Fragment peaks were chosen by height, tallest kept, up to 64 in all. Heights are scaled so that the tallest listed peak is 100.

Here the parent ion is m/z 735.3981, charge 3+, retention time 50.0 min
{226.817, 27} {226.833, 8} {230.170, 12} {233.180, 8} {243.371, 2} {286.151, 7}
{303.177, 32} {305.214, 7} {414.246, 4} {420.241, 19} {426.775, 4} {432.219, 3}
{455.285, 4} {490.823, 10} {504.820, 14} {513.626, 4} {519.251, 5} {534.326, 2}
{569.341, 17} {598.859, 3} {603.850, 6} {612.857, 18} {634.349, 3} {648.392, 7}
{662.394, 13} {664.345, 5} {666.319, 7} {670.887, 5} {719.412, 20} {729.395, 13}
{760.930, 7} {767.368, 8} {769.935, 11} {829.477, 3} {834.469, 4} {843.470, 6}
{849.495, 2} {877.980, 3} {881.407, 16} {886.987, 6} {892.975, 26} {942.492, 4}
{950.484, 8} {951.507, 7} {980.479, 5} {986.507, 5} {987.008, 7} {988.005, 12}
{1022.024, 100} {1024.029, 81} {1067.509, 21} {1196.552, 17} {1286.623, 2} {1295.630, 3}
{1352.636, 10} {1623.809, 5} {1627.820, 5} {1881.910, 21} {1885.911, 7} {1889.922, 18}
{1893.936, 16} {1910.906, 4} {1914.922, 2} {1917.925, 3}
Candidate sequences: {"(tmtpro)-DK(tmtpro)GVESVNTFSEQR": 0.99}
PTMs: a TMTpro tag on the N-terminus and a TMTpro tag on K2
Theoretical neutral mass: 2203.1730 Da
Explained intensity: 46%
Neutral mass: 2203.172 Da
Order not fixed by the main ion series: Q13-R14
Fragment annotation:
- y2-NH3, 286.151
- y2, 303.177
- intact tag, 305.214
- b1, 420.241
- b2^2, 426.775
- y3, 432.219
- b3^2, 455.285
- b4^2, 504.820
- y4, 519.251
- b5^2, 569.341
- b6-H2O^2, 603.850
- b6^2, 612.857
- b7^2, 662.394
- y5, 666.319
- b8^2, 719.412
- parent-H2O^3, 729.395
- b9-H2O^2, 760.930
- y6, 767.368
- b9^2, 769.935
- b10-H2O^2, 834.469
- b10^2, 843.470
- b11-H2O^2, 877.980
- y7, 881.407
- b11^2, 886.987
- y13^2, 892.975
- b12^2, 951.507
- y8, 980.479
- y9, 1067.509
- y10, 1196.552
- y11, 1295.630
- y12, 1352.636

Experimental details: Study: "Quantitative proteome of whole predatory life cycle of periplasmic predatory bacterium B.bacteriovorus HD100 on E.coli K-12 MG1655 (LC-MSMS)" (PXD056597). Origin (species): Bdellovibrio bacteriovorus HD100. The digesting enzyme was trypsin. What were the spectra measured on? Orbitrap Fusion Lumos.